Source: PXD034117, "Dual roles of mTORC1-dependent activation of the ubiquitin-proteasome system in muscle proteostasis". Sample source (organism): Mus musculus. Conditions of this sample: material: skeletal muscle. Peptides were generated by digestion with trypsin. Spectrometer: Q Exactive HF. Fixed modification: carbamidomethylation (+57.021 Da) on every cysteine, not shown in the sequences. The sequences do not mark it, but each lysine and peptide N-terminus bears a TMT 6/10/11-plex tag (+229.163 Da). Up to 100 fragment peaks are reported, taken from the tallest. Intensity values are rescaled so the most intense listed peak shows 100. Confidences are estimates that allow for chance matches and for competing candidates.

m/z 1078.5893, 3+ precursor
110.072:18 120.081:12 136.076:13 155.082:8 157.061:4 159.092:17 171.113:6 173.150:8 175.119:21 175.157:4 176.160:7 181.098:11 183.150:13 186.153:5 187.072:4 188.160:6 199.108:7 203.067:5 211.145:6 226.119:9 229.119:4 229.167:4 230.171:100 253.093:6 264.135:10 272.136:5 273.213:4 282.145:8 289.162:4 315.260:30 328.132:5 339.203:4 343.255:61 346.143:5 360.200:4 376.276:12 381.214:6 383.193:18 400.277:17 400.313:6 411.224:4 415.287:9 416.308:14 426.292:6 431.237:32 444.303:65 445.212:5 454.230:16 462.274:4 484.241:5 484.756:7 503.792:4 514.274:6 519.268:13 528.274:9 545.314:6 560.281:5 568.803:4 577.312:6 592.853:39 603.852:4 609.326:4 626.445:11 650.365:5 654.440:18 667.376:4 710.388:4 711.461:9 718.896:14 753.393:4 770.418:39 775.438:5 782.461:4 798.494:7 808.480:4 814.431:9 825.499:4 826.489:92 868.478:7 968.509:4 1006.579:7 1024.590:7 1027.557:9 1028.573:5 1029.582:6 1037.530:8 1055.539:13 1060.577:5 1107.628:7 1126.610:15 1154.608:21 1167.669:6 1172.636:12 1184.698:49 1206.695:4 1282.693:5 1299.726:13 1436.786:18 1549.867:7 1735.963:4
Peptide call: LTPIGDPTM(ox)VVEWLHDGKPLEAANR
Posterior probability: 0.99
Alternative assignments: none close
Elemental formula: C139[13C]8H235N35[15N]2O42S
Precursor mass error: +4.3 ppm
Share of listed intensity explained: 71%
From protein: Titin (Ttn, A2ASS6)
Species: Mus musculus
Measured neutral mass: 3232.746 Da
Order not shown by the fragments: P3-I4, P7-T8, M9-E12, G17-K18, P19-L20
Ion assignments: 175.119 is y1; 289.162 is y2; 360.200 is y3; 431.237 is y4; 560.281 is y5; 770.418 is y7; 1184.698 is y9; 592.853 is y9++; 1299.726 is y10; 650.365 is y10++; 1436.786 is y11; 718.896 is y11++; 1549.867 is y12; 775.438 is y12++; 1735.963 is y13; 868.478 is y13++; 343.255 is b1; 444.303 is b2; 654.440 is b4; 711.461 is b5; 826.489 is b6; 1024.590 is b8; 272.136 is y2-NH3; 753.393 is y7-NH3; 1167.669 is y9-NH3; 1282.693 is y10-NH3; 710.388 is y11-NH3++; 426.292 is b2-H2O; 808.480 is b6-H2O; 1006.579 is b8-H2O; 1107.628 is b9-CH4SO; 1206.695 is b10-CH4SO; 315.260 is a1; 416.308 is a2; 626.445 is a4; 798.494 is a6; 171.113 is internal-IG; 181.098 is internal-TP-H2O; 183.150 is internal-PI-CO; 199.108 is internal-TP; 211.145 is internal-PI; 229.119 is internal-VE; 253.093 is internal-HD; 328.132 is internal-PTM(ox)-H2O; 346.143 is internal-PTM(ox); 383.193 is internal-PIGD; 411.224 is internal-PLEA; 415.287 is internal-GK; 445.212 is internal-PTM(ox)V; 667.376 is internal-HDGK; 110.072 is Imm-H; 159.092 is Imm-W; 230.171 is intact tag